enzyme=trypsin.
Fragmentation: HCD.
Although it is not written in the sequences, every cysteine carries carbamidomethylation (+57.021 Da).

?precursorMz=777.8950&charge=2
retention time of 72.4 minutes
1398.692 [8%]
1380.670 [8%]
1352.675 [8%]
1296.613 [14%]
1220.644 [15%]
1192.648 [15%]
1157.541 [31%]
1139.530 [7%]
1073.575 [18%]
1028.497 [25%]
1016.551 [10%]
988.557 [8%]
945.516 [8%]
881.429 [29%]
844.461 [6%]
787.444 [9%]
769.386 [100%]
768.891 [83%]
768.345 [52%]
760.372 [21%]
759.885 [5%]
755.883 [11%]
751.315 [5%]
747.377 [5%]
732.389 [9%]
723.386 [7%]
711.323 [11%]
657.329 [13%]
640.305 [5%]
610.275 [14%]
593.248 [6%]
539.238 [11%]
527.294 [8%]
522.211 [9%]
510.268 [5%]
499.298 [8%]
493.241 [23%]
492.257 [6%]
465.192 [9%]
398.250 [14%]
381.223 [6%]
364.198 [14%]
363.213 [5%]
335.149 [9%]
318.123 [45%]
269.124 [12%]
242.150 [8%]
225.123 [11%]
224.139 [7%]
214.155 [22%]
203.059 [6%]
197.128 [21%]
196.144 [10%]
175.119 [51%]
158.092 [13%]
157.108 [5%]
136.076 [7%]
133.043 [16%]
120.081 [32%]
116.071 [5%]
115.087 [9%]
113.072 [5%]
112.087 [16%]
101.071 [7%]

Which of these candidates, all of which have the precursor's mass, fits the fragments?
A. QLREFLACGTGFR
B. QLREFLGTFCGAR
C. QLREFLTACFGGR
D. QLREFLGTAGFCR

Answer: D
b and y ions that find a matching peak: 11 for A, 15 for B, 11 for C and 20 for D.

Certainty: almost certain, 99%
Marked peaks:
101.071  a1
112.087  imm(R-NH3)
120.081  imm(F)
133.043  imm(C(cam))
157.108  y1-H2O
158.092  y1-NH3
175.119  y1
214.155  a2
224.139  b2-H2O
225.123  b2-NH3
242.150  b2
318.123  y2-NH3
335.149  y2
381.223  b3-NH3
398.250  b3
465.192  y3-NH3
499.298  a4
510.268  b4-NH3
522.211  y4-NH3
527.294  b4
539.238  y4
593.248  y5-NH3
610.275  y5
657.329  y11^2
711.323  y6
751.315  y7-NH3
768.345  y7
768.891  parent-H2O^2
769.386  parent-NH3^2
787.444  b6
844.461  b7
881.429  y8
945.516  b8
988.557  a9
1016.551  b9
1028.497  y9
1073.575  b10
1139.530  y10-H2O
1157.541  y10
1192.648  a11
1220.644  b11
1296.613  y11-NH3
1352.675  a12
1380.670  b12